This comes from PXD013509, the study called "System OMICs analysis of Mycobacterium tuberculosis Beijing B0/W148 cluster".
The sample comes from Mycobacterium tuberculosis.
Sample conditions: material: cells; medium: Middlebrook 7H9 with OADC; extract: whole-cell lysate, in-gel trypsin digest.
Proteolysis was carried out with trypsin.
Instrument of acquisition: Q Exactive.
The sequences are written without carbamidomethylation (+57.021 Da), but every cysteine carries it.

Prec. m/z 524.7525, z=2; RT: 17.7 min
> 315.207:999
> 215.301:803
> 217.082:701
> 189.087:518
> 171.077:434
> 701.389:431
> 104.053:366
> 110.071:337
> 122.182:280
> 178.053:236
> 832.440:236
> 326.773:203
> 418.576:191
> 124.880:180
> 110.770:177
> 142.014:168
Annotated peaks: 104.053 -> immonium M; 189.087 -> a2; 217.082 -> b2; 315.207 -> y3; 701.389 -> y7; 832.440 -> y8
Top candidate: TDMTDVAPAK (prob. 0.90)
PTMs: none
Elemental formula: C43H73N11O17S
Monoisotopic mass: 1047.4907 Da
Precursor error: -0.2 ppm
Matched intensity: 52%
Cleavages seen: 3 of 9
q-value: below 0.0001
Organism: Mycobacterium tuberculosis
Neutral mass: 1047.490 Da